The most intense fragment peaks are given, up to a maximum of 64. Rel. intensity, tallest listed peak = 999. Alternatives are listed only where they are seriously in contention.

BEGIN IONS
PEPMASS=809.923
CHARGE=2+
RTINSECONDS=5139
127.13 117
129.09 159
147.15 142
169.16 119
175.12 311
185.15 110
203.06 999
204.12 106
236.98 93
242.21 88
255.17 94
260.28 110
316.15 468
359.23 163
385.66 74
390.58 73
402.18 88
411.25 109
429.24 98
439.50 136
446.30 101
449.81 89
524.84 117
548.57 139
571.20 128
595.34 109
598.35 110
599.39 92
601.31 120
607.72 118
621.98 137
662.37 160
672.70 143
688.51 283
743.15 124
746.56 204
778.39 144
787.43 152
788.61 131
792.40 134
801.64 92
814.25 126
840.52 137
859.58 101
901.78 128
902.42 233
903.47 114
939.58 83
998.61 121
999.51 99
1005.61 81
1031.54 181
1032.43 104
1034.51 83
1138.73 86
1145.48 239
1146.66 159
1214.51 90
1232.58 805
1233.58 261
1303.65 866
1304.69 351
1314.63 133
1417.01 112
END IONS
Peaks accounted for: 147.15 is y1 | 260.28 is y2 | 359.23 is y3 | 601.31 is y5 | 688.51 is y6 | 787.43 is y7 | 902.42 is y8 | 1031.54 is y9 | 1145.48 is y10 | 1232.58 is y11 | 1303.65 is y12 | 203.06 is b2 | 316.15 is b3 | 129.09 is y1-18 | 242.21 is y2-18 | 185.15 is b2-18 | 571.20 is b6-17 | 814.25 is b8-18 | 175.12 is a2 | 446.30 is a5 | 903.47 is y8+i | 1032.43 is y9+i | 1146.66 is y10+i | 1233.58 is y11+i | 1304.69 is y12+i
Rank 1: AMIASNEDVSELVIK, probability 0.99
Modifications: none; Formula: C69H119N17O25S; Theoretical neutral mass: 1617.8284 Da; Explained intensity: 61%; Stretches of unproven order: A1-M2, E11-L12

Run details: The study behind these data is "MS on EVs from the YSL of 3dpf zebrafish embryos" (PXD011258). This sample is of Danio rerio origin. Experimental condition: material: extracellular vesicles. Protein digestion was performed with trypsin. MS2 spectra: HCD, acquired on LTQ Orbitrap. Fragment tolerance: 0.5 m/z.